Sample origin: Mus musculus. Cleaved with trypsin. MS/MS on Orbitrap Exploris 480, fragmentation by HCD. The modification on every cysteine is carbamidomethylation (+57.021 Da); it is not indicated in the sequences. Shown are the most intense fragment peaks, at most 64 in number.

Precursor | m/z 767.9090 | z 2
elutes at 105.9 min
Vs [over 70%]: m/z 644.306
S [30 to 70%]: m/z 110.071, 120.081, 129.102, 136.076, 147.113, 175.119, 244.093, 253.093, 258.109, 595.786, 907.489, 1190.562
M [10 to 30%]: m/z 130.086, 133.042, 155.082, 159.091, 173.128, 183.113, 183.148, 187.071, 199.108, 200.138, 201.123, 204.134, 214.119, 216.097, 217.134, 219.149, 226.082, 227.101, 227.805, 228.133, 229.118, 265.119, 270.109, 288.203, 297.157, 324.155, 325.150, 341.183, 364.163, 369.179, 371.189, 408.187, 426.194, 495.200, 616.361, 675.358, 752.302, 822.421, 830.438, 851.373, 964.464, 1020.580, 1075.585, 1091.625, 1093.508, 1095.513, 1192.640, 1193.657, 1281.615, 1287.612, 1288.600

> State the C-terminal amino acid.
K (lysine).

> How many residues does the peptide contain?
It has 14 residues.

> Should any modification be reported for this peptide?
No reportable modification.

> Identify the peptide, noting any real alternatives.
ENVTALYQADLLGK
Probability correct: 99%

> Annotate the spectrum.
129.10 = y(1)-H2O+; 130.09 = y(1)-NH3+; 136.08 = immonium Y; 147.11 = y(1)+; 204.13 = y(2)+; 216.10 = a(2)+; 226.08 = b(2)-H2O+; 244.09 = b(2)+; 325.15 = b(3)-H2O+; 426.19 = b(4)-H2O+; 616.36 = y(6)+; 907.49 = y(8)+; 1020.58 = y(9)+; 1091.63 = y(10)+; 1192.64 = y(11)+
Likely also present: VFPPEIVEQMGCK (2+), giving 364.16 = y(3)+; 752.30 = y(6)+; 851.37 = y(7)+; 964.46 = y(8)+; 1093.51 = y(9)+; 1287.61 = y(11)+